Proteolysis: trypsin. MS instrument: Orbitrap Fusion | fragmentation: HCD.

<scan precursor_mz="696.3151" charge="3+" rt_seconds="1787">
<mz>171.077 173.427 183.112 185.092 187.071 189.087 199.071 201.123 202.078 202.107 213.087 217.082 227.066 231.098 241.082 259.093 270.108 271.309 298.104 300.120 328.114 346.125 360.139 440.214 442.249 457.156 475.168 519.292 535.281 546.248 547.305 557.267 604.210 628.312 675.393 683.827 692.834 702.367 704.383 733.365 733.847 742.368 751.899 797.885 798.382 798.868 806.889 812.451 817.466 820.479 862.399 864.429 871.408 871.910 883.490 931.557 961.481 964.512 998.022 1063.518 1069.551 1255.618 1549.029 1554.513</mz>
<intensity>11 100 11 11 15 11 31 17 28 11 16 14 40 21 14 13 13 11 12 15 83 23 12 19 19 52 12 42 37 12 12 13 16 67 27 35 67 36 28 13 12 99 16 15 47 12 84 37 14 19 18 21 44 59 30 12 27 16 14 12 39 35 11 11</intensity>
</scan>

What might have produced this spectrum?
(+42.01)-SDTEEVEGEGEAHRPQFK
Confidence: very strong, 99%

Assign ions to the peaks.
187.071 EG internal
213.087 TE-18 internal
217.082 a2
227.066 b2-18
231.098 TE internal
241.082 EE-18 internal
259.093 EE internal
328.114 b3-18
346.125 b3
360.139 TEE internal
442.249 y7(2+)
457.156 b4-18
475.168 b4
519.292 y4
535.281 y9(2+)
604.210 b5
628.312 y11(2+)
675.393 y5
683.827 y12-18(2+)
692.834 y12(2+)
733.365 y13-18(2+)
733.847 y13-17(2+)
742.368 y13(2+)
797.885 y14-18(2+)
798.382 y14-17(2+)
806.889 y14(2+)
812.451 y6
862.399 y15-18(2+)
871.408 y15(2+)
871.910 y15(2+) iso1
883.490 y7
1069.551 y9
1255.618 y11

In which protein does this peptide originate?
Fast myotomal muscle troponin-T isoform X1 (LOC100136357, B5DGZ6, Salmo salar), residues 2 to 19; the same sequence is also encoded elsewhere (other genes: 1).